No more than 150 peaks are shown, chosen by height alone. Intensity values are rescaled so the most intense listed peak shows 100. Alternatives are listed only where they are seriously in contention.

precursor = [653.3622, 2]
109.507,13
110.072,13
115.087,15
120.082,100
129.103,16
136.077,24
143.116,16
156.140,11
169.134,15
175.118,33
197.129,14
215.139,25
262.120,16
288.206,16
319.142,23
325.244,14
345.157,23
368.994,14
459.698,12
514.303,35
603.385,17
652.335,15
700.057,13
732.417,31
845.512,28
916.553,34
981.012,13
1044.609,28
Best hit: FNGAALETLLTR
Confidence: 0.99
Runners-up: nothing close
Mods: none
Theoretical neutral mass: 1304.7089 Da
From protein: Protein translocase subunit SecA 1 (secA1, P9WGP5)
Position in protein: 594-605
Protein's organism: Mycobacterium tuberculosis
Peak identities: 175.118 is y1 +R | 603.385 is y5 | 845.512 is y7 +LE | 916.553 is y8 +A | 1044.609 is y10 +GA | 262.120 is b2 +FN | 319.142 is b3 +G | 197.129 is TL-H2O internal | 215.139 is TL internal | 120.082 is immonium F

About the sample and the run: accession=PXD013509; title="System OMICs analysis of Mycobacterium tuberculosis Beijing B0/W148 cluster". The sample was taken from Mycobacterium tuberculosis. Recorded for this sample: material: cells; medium: Middlebrook 7H9 with OADC; extract: whole-cell lysate, in-gel trypsin digest. Digestion of the proteins employed trypsin. Data acquired on Q Exactive.